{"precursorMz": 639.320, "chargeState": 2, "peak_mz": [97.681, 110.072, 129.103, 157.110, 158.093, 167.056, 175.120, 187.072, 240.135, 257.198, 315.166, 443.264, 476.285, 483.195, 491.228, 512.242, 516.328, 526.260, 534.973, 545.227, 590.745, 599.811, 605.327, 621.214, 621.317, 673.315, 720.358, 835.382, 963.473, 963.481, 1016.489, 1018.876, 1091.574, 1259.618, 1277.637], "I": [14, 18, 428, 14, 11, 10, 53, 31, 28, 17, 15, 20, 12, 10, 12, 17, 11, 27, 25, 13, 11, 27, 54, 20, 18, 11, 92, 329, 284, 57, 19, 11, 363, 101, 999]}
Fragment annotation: 175.120: y1+ +R, 476.285: y4+ +TLS, 605.327: y5+ +E, 720.358: y6+ +D, 835.382: y7+ +D, 963.473: y8+ +K, 1091.574: y9+ +K, 187.072: b2+ +GE, 315.166: b3+ +K, 443.264: b4+ +K, 673.315: b6+ +DD, 1016.489: b9+ +ETL, 157.110: y1-H2O+, 158.093: y1-NH3+, 1277.637: parent+, 257.198: int KK
Sequences that fit:
#1 GEKKDDETLSR (confident)
Elemental formula: C51H88N16O22
Calculated mass: 1276.6259 Da
Share of listed intensity explained: 73%
Protein's organism: Enterobacter cloacae
Neutral mass: 1276.625 Da

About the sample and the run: In terms of species, the sample is from Enterobacter cloacae. Conditions of this sample: strain: ATCC 23355; material: cell lysate; extract: streptavidin enrichment of click-labelled proteins. Digested with trypsin. MS instrument: Q Exactive Plus. Processing: isotope clusters collapsed and converted to charge 1; other peaks left as measured.